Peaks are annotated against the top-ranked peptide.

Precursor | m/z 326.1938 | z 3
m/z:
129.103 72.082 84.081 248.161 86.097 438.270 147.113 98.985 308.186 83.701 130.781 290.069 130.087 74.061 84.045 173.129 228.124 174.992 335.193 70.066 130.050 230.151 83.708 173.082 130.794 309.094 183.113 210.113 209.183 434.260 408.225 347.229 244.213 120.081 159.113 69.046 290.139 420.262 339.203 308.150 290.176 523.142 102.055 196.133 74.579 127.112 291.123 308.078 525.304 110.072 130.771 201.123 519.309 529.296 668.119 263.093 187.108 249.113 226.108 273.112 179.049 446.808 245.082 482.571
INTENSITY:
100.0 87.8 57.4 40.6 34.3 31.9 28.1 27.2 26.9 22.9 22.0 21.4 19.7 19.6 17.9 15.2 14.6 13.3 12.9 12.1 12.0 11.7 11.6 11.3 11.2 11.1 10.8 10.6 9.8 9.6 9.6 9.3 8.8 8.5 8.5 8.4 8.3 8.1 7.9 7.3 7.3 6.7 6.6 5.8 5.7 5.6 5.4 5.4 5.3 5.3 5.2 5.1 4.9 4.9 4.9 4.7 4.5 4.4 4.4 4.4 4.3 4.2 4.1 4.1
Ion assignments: 147.113 y1 | 74.061 y1++ | 248.161 y2 | 335.193 y3 | 519.309 y5 | 438.270 y8++ | 201.123 b2 | 529.296 b5 | 129.103 y1-H2O | 130.087 y1-NH3 | 230.151 y2-H2O | 183.113 b2-H2O | 173.129 a2 | 72.082 V immonium | 84.045 E-H2O immonium | 84.081 K-NH3 immonium | 86.097 L/I immonium | 102.055 E immonium
Call: TVKEALSTK - 99%
Modified residues: none
Molecular formula: C42H77N11O15
Monoisotopic mass: 975.5601 Da
Error: -0.5 ppm
Matched intensity: 54%
Bonds covered: 7 of 8
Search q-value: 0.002
From protein: Kinesin-like protein KIF13A (KIF13A, Q9H1H9)
Residues: 1367-1375
Residues whose order the peaks leave open: K3-E4

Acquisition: The sample under study is from Homo sapiens. Recorded for this sample: material: leukemic blasts; clinical group: acute myeloid leukemia; extract: MHC class I peptides. No digest: the peptides were measured without adding a protease. The measurements were made on Q Exactive HF.